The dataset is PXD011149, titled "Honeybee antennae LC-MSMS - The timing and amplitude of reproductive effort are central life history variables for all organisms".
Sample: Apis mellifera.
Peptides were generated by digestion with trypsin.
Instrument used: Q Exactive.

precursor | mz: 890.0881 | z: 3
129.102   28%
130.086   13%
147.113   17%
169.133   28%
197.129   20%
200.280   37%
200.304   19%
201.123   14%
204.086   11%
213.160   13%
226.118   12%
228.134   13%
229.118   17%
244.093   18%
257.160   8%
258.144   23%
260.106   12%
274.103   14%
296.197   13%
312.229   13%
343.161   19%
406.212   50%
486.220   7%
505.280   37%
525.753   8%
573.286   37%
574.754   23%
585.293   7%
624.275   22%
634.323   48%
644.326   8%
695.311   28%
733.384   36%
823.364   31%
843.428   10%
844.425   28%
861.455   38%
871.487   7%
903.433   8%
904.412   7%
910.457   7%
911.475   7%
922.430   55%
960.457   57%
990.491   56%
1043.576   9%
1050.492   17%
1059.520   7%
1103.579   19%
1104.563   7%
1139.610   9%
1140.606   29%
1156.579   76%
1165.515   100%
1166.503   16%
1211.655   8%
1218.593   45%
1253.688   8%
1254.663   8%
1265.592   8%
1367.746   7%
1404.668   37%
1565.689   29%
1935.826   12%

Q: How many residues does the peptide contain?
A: It contains 23 residues.

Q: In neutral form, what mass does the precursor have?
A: By the relation M = (m/z − 1.00728) × 3, M is 2667.242 Da.

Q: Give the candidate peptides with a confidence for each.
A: DKENHAQVQDVGEDLEQVEVMQK
Confidence in the match: 99%
Alternative assignments: none close

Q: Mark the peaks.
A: 129.102 y1-H2O | 130.086 y1-NH3 | 147.113 y1 | 201.123 DL-CO internal | 226.118 b2-H2O | 228.134 QV internal | 229.118 DL internal | 244.093 EN internal | 257.160 y2-H2O | 258.144 y2-NH3 | 260.106 MQ internal | 343.161 VQD internal | 406.212 y3 | 486.220 DLEQ internal | 505.280 y4 | 525.753 b9++ | 574.754 b10-NH3++ | 624.275 b5 | 634.323 y5 | 695.311 b6 | 733.384 y6 | 823.364 b7 | 843.428 y7-H2O | 844.425 y7-NH3 | 861.455 y7 | 904.412 b16++ | 922.430 b8 | 990.491 y8 | 1050.492 b9 | 1103.579 y9 | 1165.515 b10 | 1218.593 y10 | 1404.668 y12 | 1565.689 b14

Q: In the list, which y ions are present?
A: y1, y3, y4, y5, y6, y7, y8, y9, y10 and y12.

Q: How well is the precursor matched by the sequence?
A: Calc. m/z 890.0888, error -0.8 ppm.

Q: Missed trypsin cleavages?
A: 1, located after K2.

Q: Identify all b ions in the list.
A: b5, b6, b7, b8, b9, b10, b14 and b16.